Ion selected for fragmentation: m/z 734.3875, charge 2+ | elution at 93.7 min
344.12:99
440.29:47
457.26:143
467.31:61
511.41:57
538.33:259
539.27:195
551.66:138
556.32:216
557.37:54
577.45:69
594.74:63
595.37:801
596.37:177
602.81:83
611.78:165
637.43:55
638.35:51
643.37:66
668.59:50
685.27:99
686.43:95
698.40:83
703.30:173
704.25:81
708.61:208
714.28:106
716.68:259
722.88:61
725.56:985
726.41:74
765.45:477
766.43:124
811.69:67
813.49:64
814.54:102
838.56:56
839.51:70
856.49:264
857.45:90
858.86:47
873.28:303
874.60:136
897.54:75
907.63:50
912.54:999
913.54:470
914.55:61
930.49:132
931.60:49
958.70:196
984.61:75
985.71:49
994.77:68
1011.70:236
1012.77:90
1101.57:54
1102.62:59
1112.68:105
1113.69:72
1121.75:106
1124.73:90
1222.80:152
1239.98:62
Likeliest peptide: NNDLVFGIGPAGTGK(+8) (99%)
Modified residues: a heavy SILAC label on K15 | Elemental formula: C58[13C]6H102N16[15N]2O21 | Monoisotopic mass: 1466.7609 Da | Protein: PhoH-like protein (phoH, A0A0H3KCZ9) | Observed mass: 1466.760 Da
Annotation: 344.12 -> b3 | 440.29 -> b4-NH3 | 457.26 -> b4 | 538.33 -> y6 or b5-H2O | 556.32 -> b5 | 557.37 -> b5 M+1 | 577.45 -> y7-H2O | 595.37 -> y7 | 596.37 -> y7 M+1 | 685.27 -> b6-H2O | 703.30 -> b6 | 704.25 -> b6 M+1 | 725.56 -> parent-H2O^2 | 765.45 -> y9 | 766.43 -> y9 M+1 | 856.49 -> b8-NH3 | 857.45 -> b8-NH3 M+1 | 873.28 -> b8 | 912.54 -> y10 | 913.54 -> y10 M+1 | 930.49 -> b9 | 931.60 -> b9 M+1 | 1011.70 -> y11 | 1012.77 -> y11 M+1 | 1124.73 -> y12

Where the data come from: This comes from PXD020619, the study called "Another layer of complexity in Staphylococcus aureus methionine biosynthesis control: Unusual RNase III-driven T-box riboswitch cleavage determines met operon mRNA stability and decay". Organism: Staphylococcus aureus subsp. aureus str. Newman. Proteins were cut into peptides with trypsin. Peptides were fragmented with CID. Fragment tolerance: 0.5 m/z.